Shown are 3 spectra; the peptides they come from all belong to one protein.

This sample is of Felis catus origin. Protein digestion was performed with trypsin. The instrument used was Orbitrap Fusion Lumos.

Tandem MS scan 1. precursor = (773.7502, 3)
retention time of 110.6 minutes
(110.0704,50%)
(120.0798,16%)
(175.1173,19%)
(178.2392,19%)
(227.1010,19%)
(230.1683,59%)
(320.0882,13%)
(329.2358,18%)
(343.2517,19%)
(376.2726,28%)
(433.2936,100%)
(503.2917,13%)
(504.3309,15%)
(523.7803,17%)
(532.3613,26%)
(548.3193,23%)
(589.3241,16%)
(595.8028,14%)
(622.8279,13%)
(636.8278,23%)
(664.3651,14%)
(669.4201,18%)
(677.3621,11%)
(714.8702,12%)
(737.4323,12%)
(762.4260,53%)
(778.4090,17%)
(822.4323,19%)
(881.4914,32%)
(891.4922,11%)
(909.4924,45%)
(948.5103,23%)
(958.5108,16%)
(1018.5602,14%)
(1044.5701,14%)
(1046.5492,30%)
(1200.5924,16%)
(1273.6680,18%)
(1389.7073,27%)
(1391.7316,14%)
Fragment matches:
m/z 376.2726: y1
m/z 433.2936: y2
m/z 548.3193: y3
m/z 677.3621: y4
m/z 778.4090: y5
m/z 891.4922: y6
m/z 948.5103: y7
m/z 1273.6680: y10
m/z 343.2517: b1
m/z 762.4260: b5
m/z 909.4924: b6
m/z 1046.5492: b7
m/z 523.7803: b7(2+)
m/z 636.8278: b9(2+)
m/z 714.8702: b11(2+)
m/z 1018.5602: a7
m/z 227.1010: internal PE
m/z 110.0704: immonium H
m/z 120.0798: immonium F
m/z 230.1683: tag ion
Candidates:
  (+229.16)-LYGAQFHPEVGLTEN(+0.98)GK(+229.16): almost certain, 99%

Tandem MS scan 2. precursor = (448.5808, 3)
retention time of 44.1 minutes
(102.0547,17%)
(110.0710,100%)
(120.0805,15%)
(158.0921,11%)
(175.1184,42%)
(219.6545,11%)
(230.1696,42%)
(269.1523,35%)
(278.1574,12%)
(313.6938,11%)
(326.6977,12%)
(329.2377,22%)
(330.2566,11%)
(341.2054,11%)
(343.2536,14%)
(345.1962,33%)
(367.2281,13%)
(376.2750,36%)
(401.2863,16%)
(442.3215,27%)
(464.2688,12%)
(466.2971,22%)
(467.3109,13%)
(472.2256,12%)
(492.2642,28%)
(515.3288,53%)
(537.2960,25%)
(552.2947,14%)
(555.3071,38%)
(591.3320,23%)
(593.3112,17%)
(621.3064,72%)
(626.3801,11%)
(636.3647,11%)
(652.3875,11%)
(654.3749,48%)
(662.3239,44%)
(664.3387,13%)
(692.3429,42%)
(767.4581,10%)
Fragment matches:
m/z 175.1184: y1
m/z 401.2863: y3
m/z 515.3288: y4
m/z 652.3875: y5
m/z 326.6977: y5(2+)
m/z 345.1962: b1
m/z 492.2642: b2
m/z 621.3064: b3
m/z 692.3429: b4
m/z 472.2256: b6(2+)
m/z 158.0921: y1-NH3
m/z 464.2688: a2
m/z 593.3112: a3
m/z 102.0547: immonium E
m/z 110.0710: immonium H
m/z 120.0805: immonium F
m/z 230.1696: tag ion
Candidates:
  (+229.16)-DFEAHNILR: almost certain, 99%

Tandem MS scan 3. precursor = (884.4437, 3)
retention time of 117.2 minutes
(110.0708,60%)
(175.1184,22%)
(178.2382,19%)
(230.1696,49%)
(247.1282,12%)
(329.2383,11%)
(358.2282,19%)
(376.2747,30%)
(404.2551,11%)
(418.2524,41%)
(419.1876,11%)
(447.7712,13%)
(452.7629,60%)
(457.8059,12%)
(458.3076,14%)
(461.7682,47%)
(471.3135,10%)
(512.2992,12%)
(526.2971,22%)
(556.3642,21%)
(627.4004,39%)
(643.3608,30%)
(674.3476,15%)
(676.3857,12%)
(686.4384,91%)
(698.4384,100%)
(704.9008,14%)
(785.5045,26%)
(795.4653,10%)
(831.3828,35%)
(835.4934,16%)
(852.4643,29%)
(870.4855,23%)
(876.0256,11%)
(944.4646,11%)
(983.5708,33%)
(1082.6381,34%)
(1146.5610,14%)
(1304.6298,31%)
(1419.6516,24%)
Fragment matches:
m/z 175.1184: y1
m/z 419.1876: y3
m/z 831.3828: y7
m/z 944.4646: y8
m/z 1146.5610: y10
m/z 1304.6298: y12
m/z 1419.6516: y13
m/z 329.2383: b1
m/z 556.3642: b3
m/z 627.4004: b4
m/z 698.4384: b5
m/z 835.4934: b6
m/z 418.2524: b6(2+)
m/z 461.7682: b7(2+)
m/z 674.3476: b10(2+)
m/z 452.7629: b7-H2O(2+)
m/z 526.2971: b8-H2O(2+)
m/z 110.0708: immonium H
m/z 230.1696: tag ion
Candidates:
  (+229.16)-VINAAHSFYN(+0.98)GTTTLPISDEDR: almost certain, 99%

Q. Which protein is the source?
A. GMP synthase (glutamine-hydrolyzing) (GMPS, A0ABI7WN16).

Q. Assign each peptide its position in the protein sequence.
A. LYGAQFHPEVGLTENGK (288-304), VINAAHSFYNGTTTLPISDEDR (400-421), DFEAHNILR (696-704).

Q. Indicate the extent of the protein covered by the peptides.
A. Out of 797 residues, 48; that is 6%.